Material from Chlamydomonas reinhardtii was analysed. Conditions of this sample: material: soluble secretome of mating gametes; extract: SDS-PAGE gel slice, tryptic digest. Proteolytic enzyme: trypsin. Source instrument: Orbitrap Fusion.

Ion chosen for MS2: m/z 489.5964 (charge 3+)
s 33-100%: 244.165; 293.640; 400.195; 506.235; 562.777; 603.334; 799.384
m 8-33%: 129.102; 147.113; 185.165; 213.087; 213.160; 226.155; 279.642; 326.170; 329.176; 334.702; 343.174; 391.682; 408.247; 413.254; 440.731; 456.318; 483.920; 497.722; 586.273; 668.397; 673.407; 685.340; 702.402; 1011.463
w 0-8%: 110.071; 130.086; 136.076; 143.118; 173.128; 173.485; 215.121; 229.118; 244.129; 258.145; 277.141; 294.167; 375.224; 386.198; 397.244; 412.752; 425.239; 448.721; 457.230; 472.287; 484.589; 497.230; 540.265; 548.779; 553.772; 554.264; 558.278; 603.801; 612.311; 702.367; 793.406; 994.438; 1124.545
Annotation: 110.071 (Imm-H); 129.102 (y1-H2O); 130.086 (y1-NH3); 136.076 (Imm-Y); 147.113 (y1); 185.165 (int(LV-CO)); 213.087 (int(PD)); 213.160 (int(LV)); 226.155 (y2-H2O); 229.118 (b3^2+); 244.165 (y2); 277.141 (b2-NH3); 293.640 (b4^2+); 294.167 (b2); 326.170 (int(PDL)); 334.702 (y6^2+); 343.174 (b5^2+); 391.682 (b6-NH3^2+); 400.195 (b6^2+); 425.239 (int(PDLV)); 448.721 (b7^2+); 456.318 (y4); 457.230 (b3); 483.920 (prec-NH3^3+); 497.230 (b8-H2O^2+); 497.722 (b8-NH3^2+); 506.235 (b8^2+); 553.772 (b9-H2O^2+); 554.264 (b9-NH3^2+); 558.278 (a4); 562.777 (b9^2+); 586.273 (b4); 603.801 (b10-NH3^2+); 612.311 (b10^2+); 668.397 (y6); 685.340 (b5); 799.384 (b6); 994.438 (b8-NH3); 1011.463 (b8); 1124.545 (b9)
First choice: HRYEVNPDLVPK
Assignment confidence: 0.99
Formula: C66H103N19O19 | Intensity explained: 76% | Cleavages seen: 10 of 11 | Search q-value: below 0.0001 | Taxon: Chlamydomonas reinhardtii | Neutral mass: 1465.767 Da | Order not fixed by the main ion series: H1-R2